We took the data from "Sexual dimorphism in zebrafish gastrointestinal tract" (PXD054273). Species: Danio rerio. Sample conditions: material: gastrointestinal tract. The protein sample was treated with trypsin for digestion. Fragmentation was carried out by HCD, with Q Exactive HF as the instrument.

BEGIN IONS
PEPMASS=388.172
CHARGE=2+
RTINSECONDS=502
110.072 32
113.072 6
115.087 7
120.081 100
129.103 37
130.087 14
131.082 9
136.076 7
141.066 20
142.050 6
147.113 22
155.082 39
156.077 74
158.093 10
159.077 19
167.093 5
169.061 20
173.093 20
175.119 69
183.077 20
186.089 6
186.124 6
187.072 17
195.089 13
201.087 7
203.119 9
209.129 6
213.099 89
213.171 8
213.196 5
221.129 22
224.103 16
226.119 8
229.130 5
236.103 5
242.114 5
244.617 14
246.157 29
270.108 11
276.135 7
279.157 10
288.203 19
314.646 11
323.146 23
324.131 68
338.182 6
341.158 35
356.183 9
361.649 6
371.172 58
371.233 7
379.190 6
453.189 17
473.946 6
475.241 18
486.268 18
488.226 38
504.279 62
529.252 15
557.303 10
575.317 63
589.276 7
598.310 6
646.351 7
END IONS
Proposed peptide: EGTFQGH
Est. probability: 0.98
Mods: none
Calculated mass: 774.3297 Da
Matched intensity: 44%
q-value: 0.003
From protein: Cytochrome c oxidase subunit 3 (mt-co3, Q9MIY4)
Residues: 64-70
Protein's organism: Danio rerio
Precursor neutral mass: 774.329 Da
Residues whose order the peaks leave open: E1-G2
Fragment annotation: imm(H) = 110.072 | imm(F) = 120.081 | y1 = 156.077 | int QG-CO = 158.093 | a2 = 159.077 | b2-H2O = 169.061 | int QG = 186.089 | b2 = 187.072 | y2-H2O = 195.089 | y2 = 213.099 | y4-NH3(2+) = 236.103 | y4(2+) = 244.617 | b3-H2O = 270.108 | int FQ = 276.135 | y6-H2O(2+) = 314.646 | y3-H2O = 323.146 | y3-NH3 = 324.131 | y3 = 341.158 | y4 = 488.226 | y5 = 589.276